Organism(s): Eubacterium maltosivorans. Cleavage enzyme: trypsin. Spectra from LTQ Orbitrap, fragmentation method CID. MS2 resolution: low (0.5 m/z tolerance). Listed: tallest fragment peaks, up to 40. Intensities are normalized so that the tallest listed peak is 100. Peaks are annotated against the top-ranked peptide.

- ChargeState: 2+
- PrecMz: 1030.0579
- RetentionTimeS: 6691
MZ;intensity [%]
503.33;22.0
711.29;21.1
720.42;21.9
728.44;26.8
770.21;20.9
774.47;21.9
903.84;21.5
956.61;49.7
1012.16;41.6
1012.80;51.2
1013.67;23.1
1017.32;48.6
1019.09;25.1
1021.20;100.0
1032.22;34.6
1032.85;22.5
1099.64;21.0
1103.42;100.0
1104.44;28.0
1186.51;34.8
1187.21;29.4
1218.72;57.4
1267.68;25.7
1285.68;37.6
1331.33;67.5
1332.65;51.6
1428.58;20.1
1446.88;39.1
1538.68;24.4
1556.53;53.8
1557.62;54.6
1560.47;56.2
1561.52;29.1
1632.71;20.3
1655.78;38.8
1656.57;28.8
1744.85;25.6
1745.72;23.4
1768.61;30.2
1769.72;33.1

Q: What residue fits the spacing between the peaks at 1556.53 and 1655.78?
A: Taking the difference yields 99.25, in agreement with valine (V), residue mass 99.07.

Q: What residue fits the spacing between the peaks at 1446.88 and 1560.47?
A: Difference 113.59, in line with asparagine (N) (residue mass 114.04).

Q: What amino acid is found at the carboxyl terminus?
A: Lysine (K)

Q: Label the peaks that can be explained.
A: y(5) at 503.33, b(7)-NH3 at 711.29, b(7) at 728.44, y(8) at 774.47, b(9) at 956.61, parent-H2O^2 at 1021.20, y(11) at 1103.42, y(11) 13C at 1104.44, b(11) at 1186.51, y(12) at 1218.72, b(12)-H2O at 1267.68, b(12) at 1285.68, y(14)-H2O at 1428.58, y(14) at 1446.88, b(15)-H2O at 1538.68, b(15) at 1556.53, b(15) 13C at 1557.62, y(15) at 1560.47, y(15) 13C at 1561.52, b(16) at 1655.78, y(17) at 1744.85, y(17) 13C at 1745.72

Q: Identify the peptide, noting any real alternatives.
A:
- GKELANDLDTEVTAVVLGSK (high, 99%)

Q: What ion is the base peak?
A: The identity of the m/z 1021.20 peak is parent-H2O^2: the whole peptide after loss of water.